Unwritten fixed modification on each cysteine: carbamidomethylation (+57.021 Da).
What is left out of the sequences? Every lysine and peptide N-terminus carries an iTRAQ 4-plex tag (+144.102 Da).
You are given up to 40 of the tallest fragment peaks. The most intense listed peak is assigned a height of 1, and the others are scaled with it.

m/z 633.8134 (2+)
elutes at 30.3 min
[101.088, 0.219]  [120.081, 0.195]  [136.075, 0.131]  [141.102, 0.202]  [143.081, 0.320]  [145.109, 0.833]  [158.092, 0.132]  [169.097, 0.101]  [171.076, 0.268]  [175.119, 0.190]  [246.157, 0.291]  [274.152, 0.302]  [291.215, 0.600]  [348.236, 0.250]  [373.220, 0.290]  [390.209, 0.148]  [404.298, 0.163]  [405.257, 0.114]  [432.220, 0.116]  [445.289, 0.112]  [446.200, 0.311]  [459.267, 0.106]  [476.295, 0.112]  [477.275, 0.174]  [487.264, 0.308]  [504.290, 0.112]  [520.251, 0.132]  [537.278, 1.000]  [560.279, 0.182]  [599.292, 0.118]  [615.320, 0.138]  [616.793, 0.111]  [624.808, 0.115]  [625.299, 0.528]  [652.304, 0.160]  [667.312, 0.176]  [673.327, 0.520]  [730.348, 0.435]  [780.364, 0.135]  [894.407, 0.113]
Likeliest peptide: EVNQDFTNR
Assignment confidence: high, 99%
Other contenders: nothing close
Modifications: only the fixed ones; Monoisotopic mass: 1265.6122 Da; Precursor error: +0.0 ppm; Intensity explained: 56%; Cleavages seen: 7 of 8; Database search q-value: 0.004; Protein match: Fibrinogen alpha chain (FGA, P02671); Organism: Homo sapiens; Observed mass: 1265.612 Da; Order taken from the database: T7-N8
Assigned peaks: {"175.12": "y1", "390.21": "y3", "537.28": "y4", "652.30": "y5", "780.36": "y6", "894.41": "y7", "274.15": "b1", "373.22": "b2", "487.26": "b3", "615.32": "b4", "730.35": "b5", "158.09": "y1-17", "520.25": "y4-17", "246.16": "a1", "459.27": "a3", "624.81": "prec-18^2+", "625.30": "prec-17^2+", "120.08": "imm F", "145.11": "whole tag"}

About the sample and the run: The sample material stems from Homo sapiens. Recorded for this sample: material: brain vessel tissue; groups in itraq mix: control and three intracranial aneurysm subgroups (pooled). Proteins were digested with trypsin. The fragmentation method was HCD, and the measurements were made on LTQ Orbitrap.